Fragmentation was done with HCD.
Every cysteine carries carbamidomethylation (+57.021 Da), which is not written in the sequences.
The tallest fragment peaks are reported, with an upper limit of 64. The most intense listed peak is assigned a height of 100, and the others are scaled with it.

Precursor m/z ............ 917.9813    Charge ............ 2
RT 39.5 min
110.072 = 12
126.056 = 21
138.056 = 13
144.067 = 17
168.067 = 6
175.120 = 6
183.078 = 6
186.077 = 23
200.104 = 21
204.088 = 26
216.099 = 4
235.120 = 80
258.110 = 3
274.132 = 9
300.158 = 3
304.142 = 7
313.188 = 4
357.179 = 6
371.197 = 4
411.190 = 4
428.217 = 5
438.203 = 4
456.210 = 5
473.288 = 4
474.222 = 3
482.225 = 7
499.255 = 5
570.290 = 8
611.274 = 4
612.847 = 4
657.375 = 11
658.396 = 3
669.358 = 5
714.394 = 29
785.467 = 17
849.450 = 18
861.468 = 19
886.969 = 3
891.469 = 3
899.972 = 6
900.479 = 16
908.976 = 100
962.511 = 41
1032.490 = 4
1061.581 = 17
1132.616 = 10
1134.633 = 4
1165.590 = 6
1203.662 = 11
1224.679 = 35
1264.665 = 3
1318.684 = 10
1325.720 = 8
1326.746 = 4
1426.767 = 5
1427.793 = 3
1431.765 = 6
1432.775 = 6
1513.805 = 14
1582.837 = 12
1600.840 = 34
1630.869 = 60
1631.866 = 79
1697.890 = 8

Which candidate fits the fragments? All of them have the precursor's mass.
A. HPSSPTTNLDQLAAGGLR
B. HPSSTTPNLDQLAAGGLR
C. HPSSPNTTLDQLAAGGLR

HPSSTTPNLDQLAAGGLR, labeled B. b and y ions matched to peaks: 10 for A, 12 for B and 10 for C.

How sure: 99%
Ion assignments:
110.072  imm(H)
175.120  y_1
200.104  internal-AAG
235.120  b_2
300.158  internal-TTP
304.142  b_3-18
313.188  internal-QLA
357.179  internal-LDQ
428.217  internal-DQLA
473.288  y_5
474.222  internal-PSSTT
612.847  y_12^2
785.467  y_8
849.450  y_17^2
908.976  p-18^2
1032.490  b_10-18
1224.679  y_12
1325.720  y_13
1426.767  y_14
1513.805  y_15
1582.837  y_16-18
1600.840  y_16
1697.890  y_17